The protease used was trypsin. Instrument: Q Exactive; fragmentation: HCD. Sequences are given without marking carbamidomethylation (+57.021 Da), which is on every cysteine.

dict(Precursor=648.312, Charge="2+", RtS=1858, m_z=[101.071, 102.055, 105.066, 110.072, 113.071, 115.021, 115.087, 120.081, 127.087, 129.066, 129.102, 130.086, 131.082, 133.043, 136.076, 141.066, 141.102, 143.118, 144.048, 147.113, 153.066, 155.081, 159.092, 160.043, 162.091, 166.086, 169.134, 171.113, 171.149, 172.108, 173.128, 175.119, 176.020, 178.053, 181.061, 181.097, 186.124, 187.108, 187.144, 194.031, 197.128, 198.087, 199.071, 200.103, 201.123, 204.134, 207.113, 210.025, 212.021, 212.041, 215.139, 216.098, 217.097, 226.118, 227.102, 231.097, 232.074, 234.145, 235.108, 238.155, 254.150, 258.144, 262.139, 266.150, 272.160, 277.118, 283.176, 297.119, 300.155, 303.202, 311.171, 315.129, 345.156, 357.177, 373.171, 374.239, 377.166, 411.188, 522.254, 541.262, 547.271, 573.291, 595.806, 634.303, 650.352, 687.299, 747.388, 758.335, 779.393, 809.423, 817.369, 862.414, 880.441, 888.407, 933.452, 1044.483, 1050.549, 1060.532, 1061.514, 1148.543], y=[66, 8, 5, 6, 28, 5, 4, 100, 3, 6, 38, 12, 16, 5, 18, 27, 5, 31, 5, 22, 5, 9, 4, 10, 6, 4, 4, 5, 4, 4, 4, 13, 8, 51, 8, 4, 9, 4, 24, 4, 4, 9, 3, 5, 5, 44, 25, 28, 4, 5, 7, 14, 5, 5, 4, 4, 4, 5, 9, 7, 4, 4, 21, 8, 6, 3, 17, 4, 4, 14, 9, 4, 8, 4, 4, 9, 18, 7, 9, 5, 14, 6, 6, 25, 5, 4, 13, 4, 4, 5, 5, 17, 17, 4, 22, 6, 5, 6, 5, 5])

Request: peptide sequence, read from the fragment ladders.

Precursor neutral mass is 1294.609 Da (m/z 648.312, charge state 2+).

y ladder from the C-terminus, baseline water + proton = 19.018:
y1 147.113: +128.095 = K
y2 262.139: +115.026 = D
y3 377.166: +115.027 = D
y5 547.271: +170.105 = a gap consistent with A + V, or G + L/I
y6 634.303: +87.032 = S
y7 747.388: +113.085 = L/I
y8 862.414: +115.026 = D
y9 933.452: +71.038 = A
y10 1061.514: +128.062 = Q
y11 1148.543: +87.029 = S
Spacing between the final y ion and MH+: 147.07 = F

So far the sequence reads FSQADLS{170.105}DDK, with masses in place of the unread parts. L = Leu or Ile.

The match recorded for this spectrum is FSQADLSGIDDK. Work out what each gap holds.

170.105: GI, 170.106 by calculation
Peptide mass: 1294.604 Da (calculated).

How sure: fairly high, 90%
What each peak is: y1 (147.113); y2 (262.139); y3 (377.166); y5 (547.271); y6 (634.303); y7 (747.388); y8 (862.414); y9 (933.452); y10 (1061.514); y11 (1148.543); b2 (235.108); y1-H2O (129.102); y1-NH3 (130.086); y10-NH3 (1044.483); y10-H2O 2+ (522.254); b2-H2O (217.097); b3-H2O (345.156); a2 (207.113); int. LSG (258.144); int. ADL (300.155); int. QAD (315.129); int. DLSG (373.171); Q immonium (101.071); F immonium (120.081)